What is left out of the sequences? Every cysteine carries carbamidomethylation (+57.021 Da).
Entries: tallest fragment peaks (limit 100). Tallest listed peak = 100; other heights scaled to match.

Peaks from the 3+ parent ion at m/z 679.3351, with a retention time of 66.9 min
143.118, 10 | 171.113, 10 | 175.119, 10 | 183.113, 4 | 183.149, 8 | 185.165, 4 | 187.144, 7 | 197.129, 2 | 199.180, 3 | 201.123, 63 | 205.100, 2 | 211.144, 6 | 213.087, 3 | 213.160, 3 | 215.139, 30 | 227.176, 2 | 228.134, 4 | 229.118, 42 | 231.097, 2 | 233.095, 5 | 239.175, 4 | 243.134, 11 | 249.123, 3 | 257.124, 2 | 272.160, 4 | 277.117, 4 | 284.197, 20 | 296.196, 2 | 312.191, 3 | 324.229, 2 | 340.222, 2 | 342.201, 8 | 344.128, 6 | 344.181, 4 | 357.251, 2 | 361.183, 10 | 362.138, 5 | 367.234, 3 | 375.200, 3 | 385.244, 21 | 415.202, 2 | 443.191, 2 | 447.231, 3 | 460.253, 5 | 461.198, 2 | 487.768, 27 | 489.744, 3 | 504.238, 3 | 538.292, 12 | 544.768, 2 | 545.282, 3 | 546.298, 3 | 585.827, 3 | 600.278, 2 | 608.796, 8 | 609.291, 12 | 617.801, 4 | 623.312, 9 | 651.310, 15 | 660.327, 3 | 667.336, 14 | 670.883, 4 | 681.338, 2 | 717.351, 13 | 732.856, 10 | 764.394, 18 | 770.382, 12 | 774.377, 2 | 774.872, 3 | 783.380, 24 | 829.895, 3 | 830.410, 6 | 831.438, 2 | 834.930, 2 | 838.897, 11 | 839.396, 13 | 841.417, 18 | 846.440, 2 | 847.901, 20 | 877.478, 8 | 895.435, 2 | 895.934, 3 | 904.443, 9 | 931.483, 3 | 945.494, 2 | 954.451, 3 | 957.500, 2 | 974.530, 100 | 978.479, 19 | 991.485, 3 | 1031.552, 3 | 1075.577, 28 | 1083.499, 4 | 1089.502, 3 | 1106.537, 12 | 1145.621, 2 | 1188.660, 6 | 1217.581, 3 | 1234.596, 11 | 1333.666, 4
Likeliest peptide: DLIETMVQQHAFYVGER
How sure: confident
Modified residues: none; Formula: C90H138N24O28S; Precursor error: +0.1 ppm; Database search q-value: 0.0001; Source protein: Uncharacterized protein (PSYICH_LOCUS14928, A0A9P0GMS7); Residues: 1014-1030; Species: Psylliodes chrysocephalus; Stretches of unproven order: D1-L2, G15-E16
Interpreted peaks:
m/z 175.119: y1
m/z 199.180: LI-CO internal
m/z 201.123: a2
m/z 205.100: TM-CO internal
m/z 213.087: ET-H2O internal
m/z 215.139: IE-CO internal
m/z 227.176: LI internal
m/z 228.134: VQ internal
m/z 229.118: b2
m/z 231.097: ET internal
m/z 233.095: TM internal
m/z 243.134: IE internal
m/z 257.124: QQ internal
m/z 342.201: b3
m/z 344.128: ETM-H2O internal
m/z 344.181: IET internal
m/z 361.183: y3
m/z 362.138: ETM internal
m/z 460.253: y4
m/z 489.744: y8++
m/z 544.768: y9-H2O++
m/z 608.796: y10-H2O++
m/z 609.291: y10-NH3++
m/z 617.801: y10++
m/z 623.312: y5
m/z 667.336: y11++
m/z 732.856: y12++
m/z 770.382: y6
m/z 774.377: y13-H2O++
m/z 774.872: y13-NH3++
m/z 783.380: y13++
m/z 829.895: b14-NH3++
m/z 838.897: y14-H2O++
m/z 839.396: y14-H2O++ M+1
m/z 841.417: y7
m/z 847.901: y14++
m/z 895.435: y15-H2O++
m/z 895.934: y15-NH3++
m/z 904.443: y15++
m/z 978.479: y8
m/z 1089.502: y9-NH3
m/z 1106.537: y9
m/z 1234.596: y10
m/z 1333.666: y11
Likely co-fragmented peptide: GLITPIIFEAER, charge 2, m/z 679.89; its peaks: b2 171.113, b3 284.197, y3 375.200, b4 385.244, y4 504.238, y5 651.310, y6 764.394, y7 877.478, y8 974.530, y9 1075.577, y10 1188.660

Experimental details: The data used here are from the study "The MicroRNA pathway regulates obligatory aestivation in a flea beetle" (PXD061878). Organism of origin: Psylliodes chrysocephalus. The protease here was trypsin. Note that the data were acquired on Q Exactive with HCD fragmentation.